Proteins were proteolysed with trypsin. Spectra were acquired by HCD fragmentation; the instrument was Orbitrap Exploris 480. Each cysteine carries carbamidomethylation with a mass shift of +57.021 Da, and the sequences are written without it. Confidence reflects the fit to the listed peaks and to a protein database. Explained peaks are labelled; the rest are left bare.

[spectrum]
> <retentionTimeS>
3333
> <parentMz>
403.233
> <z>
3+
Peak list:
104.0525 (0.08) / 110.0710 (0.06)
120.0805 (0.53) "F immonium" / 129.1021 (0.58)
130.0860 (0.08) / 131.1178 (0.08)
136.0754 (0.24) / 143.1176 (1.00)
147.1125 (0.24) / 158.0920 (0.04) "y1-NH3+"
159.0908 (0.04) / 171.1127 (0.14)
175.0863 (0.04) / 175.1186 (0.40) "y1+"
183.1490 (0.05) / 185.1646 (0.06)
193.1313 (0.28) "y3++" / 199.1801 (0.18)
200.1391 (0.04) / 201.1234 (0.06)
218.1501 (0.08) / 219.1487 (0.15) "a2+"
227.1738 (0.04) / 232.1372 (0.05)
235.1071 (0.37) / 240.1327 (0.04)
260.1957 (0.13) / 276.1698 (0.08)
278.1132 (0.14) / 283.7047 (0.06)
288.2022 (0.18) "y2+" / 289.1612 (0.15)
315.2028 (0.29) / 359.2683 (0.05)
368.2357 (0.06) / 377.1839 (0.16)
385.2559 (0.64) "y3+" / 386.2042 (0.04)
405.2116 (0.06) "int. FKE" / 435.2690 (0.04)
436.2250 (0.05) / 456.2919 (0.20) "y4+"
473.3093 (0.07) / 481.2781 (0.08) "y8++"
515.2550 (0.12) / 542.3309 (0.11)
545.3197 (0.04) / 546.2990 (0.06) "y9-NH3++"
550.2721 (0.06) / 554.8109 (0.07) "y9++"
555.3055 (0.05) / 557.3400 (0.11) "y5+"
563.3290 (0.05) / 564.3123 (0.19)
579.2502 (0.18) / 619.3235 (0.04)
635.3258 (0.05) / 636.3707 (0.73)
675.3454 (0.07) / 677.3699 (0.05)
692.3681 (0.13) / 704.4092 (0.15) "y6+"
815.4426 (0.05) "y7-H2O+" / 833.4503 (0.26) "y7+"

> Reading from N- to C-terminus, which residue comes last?
Arginine, symbol R.

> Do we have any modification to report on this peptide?
Modifications to report: none.

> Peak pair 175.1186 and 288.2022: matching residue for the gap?
The difference is 113.0836, which corresponds to leucine or isoleucine (L/I), residue mass 113.0841.

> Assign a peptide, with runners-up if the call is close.
VFKEFTAPIR 0.99

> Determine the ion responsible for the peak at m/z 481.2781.
What appears at m/z 481.2781 is y8++, namely the last 8 residues (KEFTAPIR), charge 2+.

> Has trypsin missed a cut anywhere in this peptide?
Yes: after K3 (1 in all).

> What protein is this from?
Guanosine-3',5'-bis(Diphosphate) 3'-pyrophosphohydrolase (spoT_2, A0A6N2W9C4, Bacteroides intestinalis), residues 231 to 240 (shared; other genes: 3).

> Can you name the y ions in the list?
y1, y2, y3, y4, y5, y6, y7, y8 and y9.